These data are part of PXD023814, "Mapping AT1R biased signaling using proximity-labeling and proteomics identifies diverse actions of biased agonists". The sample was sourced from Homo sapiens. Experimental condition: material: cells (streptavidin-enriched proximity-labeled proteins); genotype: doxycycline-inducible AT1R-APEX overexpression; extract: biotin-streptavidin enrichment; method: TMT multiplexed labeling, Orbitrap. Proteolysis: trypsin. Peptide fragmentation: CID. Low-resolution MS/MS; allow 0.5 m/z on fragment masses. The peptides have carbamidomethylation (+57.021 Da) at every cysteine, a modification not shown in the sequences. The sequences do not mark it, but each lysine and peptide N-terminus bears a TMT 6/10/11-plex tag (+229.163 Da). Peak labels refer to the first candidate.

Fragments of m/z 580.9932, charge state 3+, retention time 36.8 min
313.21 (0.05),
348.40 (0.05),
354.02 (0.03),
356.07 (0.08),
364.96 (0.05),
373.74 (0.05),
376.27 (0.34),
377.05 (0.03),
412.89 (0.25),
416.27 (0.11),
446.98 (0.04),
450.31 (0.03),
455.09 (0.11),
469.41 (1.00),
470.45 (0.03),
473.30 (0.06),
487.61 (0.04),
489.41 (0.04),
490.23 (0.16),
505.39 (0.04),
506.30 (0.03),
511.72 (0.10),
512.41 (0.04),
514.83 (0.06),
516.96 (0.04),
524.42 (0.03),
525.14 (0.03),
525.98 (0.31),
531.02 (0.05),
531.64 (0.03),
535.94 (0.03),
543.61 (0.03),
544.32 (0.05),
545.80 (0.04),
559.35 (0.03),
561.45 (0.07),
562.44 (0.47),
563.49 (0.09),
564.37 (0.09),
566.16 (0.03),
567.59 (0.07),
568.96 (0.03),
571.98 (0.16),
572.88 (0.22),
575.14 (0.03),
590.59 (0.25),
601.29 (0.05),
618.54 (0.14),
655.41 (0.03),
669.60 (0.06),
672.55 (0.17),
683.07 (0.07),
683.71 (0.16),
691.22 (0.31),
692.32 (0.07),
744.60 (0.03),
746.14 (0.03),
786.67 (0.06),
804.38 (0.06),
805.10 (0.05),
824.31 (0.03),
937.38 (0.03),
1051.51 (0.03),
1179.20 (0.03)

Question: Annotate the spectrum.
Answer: 376.27 = y(1), 412.89 = b(5)^2, 469.41 = b(6)^2, 525.98 = b(7)^2, 544.32 = y(2)-18, 562.44 = y(2), 563.49 = y(2) M+1, 590.59 = b(8)^2, 683.71 = b(9)^2 or y(9)-18^2, 691.22 = y(3), 804.38 = y(4), 824.31 = b(5), 937.38 = b(6)

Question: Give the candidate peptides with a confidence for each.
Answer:
#1 QHAEELLEWK: 99%

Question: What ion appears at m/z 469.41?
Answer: That peak, m/z 469.41, is b(6)^2: the first 6 residues (QHAEEL), charge 2+.